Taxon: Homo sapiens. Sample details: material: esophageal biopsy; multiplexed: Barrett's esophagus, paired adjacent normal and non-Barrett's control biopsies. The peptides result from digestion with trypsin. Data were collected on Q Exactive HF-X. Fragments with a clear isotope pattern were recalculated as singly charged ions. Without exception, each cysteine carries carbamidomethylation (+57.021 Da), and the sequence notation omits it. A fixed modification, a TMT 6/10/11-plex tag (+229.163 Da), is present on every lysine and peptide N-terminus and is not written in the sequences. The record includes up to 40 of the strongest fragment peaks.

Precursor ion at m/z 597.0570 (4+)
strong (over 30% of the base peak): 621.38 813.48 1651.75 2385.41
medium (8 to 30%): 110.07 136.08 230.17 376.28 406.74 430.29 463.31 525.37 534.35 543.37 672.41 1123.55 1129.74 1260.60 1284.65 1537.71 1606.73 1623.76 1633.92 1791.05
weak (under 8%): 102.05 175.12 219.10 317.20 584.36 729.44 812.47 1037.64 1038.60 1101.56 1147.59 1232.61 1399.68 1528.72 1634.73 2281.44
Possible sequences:
  SLLEGQEDHYNNLSASK with a sodium ion in place of a proton (+21.982 Da) (unlocalised), 90%
Organism: Homo sapiens
Observed mass: 2384.199 Da
Identified fragments:
376.28  y1 +K
463.31  y2 +S
534.35  y3 +A
621.38  y4 +S
1399.68  y10
1528.72  y11 +E
317.20  b1 +S
430.29  b2 +L
543.37  b3 +L
672.41  b4 +E
729.44  b5 +G
1123.55  b8 +QED[Cation:Na]
1260.60  b9 +H
1537.71  b11 +YN
1651.75  b12 +N
1634.73  b12-NH3
1232.61  a9
1623.76  a12
102.05  E immonium
110.07  H immonium
136.08  Y immonium
230.17  tag ion